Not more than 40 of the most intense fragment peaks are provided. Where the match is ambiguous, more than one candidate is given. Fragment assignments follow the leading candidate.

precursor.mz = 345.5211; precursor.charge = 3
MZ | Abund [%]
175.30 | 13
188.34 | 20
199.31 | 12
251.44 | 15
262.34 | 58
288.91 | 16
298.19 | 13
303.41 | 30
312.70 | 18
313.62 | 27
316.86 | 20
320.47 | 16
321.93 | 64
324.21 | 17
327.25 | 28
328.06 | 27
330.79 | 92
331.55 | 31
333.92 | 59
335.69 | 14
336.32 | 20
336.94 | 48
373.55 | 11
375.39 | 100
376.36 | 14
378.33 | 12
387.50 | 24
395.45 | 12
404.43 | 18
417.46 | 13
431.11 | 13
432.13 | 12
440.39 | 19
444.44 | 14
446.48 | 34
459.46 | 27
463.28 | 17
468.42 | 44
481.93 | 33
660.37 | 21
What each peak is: y1 (175.30), y2 (262.34), y3 (375.39), y3++ (188.34), y7++ (404.43), y8++ (468.42), b4 (444.44), b6 (660.37), b6++ (330.79), b7++ (387.50), b8++ (431.11), b6-H2O++ (321.93), y3 iso1 (376.36)
Candidate sequences:
1. VKTDSELSR (confidence 95%)
Chemical formula: C42H75N13O17
Monoisotopic mass: 1033.5404 Da
Mass error: +1.0 ppm
Share of listed intensity explained: 45%
Bonds covered: 6 of 8
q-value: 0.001
Measured neutral mass: 1033.541 Da

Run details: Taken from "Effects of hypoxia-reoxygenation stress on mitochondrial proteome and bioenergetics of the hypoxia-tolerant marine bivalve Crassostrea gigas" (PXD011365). The sample is from Magallana gigas. The sample: material: gill mitochondria; extract: phosphoprotein-enriched mitochondrial proteins. Enzyme: trypsin. Low-resolution MS/MS; allow 0.5 m/z on fragment masses.